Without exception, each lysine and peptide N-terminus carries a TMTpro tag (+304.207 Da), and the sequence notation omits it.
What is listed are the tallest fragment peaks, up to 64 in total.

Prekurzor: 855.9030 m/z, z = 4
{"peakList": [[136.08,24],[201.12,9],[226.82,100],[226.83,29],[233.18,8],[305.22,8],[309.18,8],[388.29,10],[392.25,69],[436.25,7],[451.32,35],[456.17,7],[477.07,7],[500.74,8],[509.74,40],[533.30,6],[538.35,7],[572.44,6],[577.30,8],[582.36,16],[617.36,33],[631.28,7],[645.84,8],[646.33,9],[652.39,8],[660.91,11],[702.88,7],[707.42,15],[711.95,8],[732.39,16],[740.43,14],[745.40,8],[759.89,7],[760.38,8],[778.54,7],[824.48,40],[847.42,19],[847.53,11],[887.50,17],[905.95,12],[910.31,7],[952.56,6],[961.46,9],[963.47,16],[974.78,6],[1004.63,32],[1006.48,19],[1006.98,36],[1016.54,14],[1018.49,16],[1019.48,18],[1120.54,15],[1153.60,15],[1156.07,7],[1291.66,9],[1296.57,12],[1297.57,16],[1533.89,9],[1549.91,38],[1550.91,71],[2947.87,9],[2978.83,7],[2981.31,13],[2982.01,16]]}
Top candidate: SPQDDNGYDISDYQDIHHEFGTMK (99%)
PTMs: only the fixed ones
Formula: C136[13C]14H220N34[15N]4O51S
Calculated mass: 3419.5861 Da
Mass error: -0.9 ppm
Matched intensity: 42%
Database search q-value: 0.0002
Species: Bdellovibrio bacteriovorus
Residues whose order the peaks leave open: P2-Q3, S11-Q14, D15-I16, G21-T22
Peak identities: {"136.08": "imm Y", "305.22": "tag ion", "392.25": "b1", "451.32": "y1", "456.17": "int(PQDD)", "577.30": "y7^2", "582.36": "y2", "617.36": "b3", "645.84": "y8^2", "646.33": "y8^2 iso1", "732.39": "b4", "740.43": "y4", "759.89": "y10^2", "847.42": "b5", "887.50": "y5", "961.46": "b6", "1006.48": "y14^2", "1006.98": "y14^2 iso1", "1016.54": "y6", "1018.49": "b7", "1019.48": "b7 iso1", "1120.54": "y16^2", "1153.60": "y7", "1296.57": "b9", "1297.57": "b9 iso1"}

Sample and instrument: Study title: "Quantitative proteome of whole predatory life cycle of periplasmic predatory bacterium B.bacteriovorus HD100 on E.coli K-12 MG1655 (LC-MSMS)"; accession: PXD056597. Sample source (organism): Bdellovibrio bacteriovorus HD100. Sample details: strain: HD100 and K-12 MG1655; material: cell pellet; genotype: wild type; medium: Ca/HEPES buffer. Cleavage enzyme: trypsin. Measurements were performed with Orbitrap Fusion Lumos as the instrument.